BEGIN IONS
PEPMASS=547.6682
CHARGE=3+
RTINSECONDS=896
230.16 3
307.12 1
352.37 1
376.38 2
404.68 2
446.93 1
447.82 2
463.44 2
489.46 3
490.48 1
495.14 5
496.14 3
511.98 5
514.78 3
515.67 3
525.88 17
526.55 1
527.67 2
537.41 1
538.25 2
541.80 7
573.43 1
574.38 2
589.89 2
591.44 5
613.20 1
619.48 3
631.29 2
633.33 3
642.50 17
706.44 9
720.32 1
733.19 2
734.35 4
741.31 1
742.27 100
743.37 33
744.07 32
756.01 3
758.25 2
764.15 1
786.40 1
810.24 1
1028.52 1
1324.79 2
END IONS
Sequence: not identified
Measured neutral mass: 1639.983 Da

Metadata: Species listed for the study: Homo sapiens and Mus musculus. The sample: material: sorted blood reticulocytes; method: TMT multiplexed, SPS-MS3 with FAIMS; fraction: BPRP fraction 12. Digest: trypsin. Precursor fragmentation: CID. Expect fragment mass errors of up to 0.5 m/z.